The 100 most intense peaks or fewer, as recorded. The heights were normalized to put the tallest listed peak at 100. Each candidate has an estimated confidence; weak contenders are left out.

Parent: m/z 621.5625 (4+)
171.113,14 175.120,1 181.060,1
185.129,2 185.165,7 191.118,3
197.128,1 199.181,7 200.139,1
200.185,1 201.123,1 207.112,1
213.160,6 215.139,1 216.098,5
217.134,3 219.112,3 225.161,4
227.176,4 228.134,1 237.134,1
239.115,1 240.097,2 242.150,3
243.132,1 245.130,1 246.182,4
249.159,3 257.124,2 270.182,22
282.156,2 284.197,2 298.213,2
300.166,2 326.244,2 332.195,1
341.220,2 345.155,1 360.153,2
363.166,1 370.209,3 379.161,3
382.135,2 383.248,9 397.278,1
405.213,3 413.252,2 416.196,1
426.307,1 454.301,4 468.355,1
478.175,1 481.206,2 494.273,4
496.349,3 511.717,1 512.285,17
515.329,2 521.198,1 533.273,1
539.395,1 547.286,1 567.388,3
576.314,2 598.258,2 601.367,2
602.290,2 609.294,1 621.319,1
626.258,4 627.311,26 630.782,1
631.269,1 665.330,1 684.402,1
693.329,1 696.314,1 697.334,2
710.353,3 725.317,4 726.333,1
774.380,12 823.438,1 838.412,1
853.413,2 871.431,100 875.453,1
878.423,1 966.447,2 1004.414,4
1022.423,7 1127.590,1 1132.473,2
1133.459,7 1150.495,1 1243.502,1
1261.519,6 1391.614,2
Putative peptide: GLVLIAFSQYLQQC[+47.9847]PFDEHVK
Match probability: 0.90
PTMs: trioxidation on C14
Mass error: +0.3 ppm
Matched intensity: 79%
Source protein: Albumin (ALB, P02769)
Protein positions: 45-65
Protein's organism: Bos taurus
Neutral mass: 2482.221 Da
Order not fixed by the main ion series: G1-L2, F7-Y10, L11-Q12, E18-H19, V20-K21
Identified fragments:
- b2, 171.113
- internal-IA, 185.129
- internal-LV-28, 185.165
- internal-AF-28, 191.118
- internal-LI-28, 199.181
- internal-LI-28 iso1, 200.185
- internal-LV, 213.160
- internal-SQ, 216.098
- internal-PF-28, 217.134
- internal-AF, 219.112
- internal-LI, 227.176
- internal-HV, 237.134
- internal-LQ, 242.150
- internal-PF, 245.130
- y2, 246.182
- internal-QQ, 257.124
- b3, 270.182
- internal-LIA, 298.213
- internal-LVL, 326.244
- internal-IAF, 332.195
- internal-FSQ-18, 345.155
- internal-PFD, 360.153
- internal-FSQ, 363.166
- internal-LQQ, 370.209
- internal-SQY, 379.161
- internal-DEH, 382.135
- internal-QYL, 405.213
- a5, 468.355
- internal-DEHV, 481.206
- y4-18, 494.273
- b5, 496.349
- y8^2, 511.717
- y4, 512.285
- internal-QYLQ, 533.273
- a6, 539.395
- b6, 567.388
- y5-18, 609.294
- internal-PFDEH, 626.258
- y5, 627.311
- y11^2, 696.314
- y6, 774.380
- y7, 871.431
- y8-18, 1004.414
- y8, 1022.423
- y9-18, 1132.473
- y9-17, 1133.459
- y9, 1150.495
- y10-17, 1261.519

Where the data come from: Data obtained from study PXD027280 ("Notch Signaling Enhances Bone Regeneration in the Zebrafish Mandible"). Sample source (organism): Danio rerio. The study asks how Notch signaling affects bone regeneration after mandibular injury in zebrafish, using pharmacological Notch inhibition and conditional transgenic Notch stimulation. Proteomics of the regenerating mandible tissue was used to examine how Notch shapes the metabolic landscape of the callus. Sample conditions: material: regenerating mandible tissue. The protein sample was treated with trypsin for digestion. Instrument: Q Exactive HF. The software merged each recognised isotope cluster into one peak at charge 1.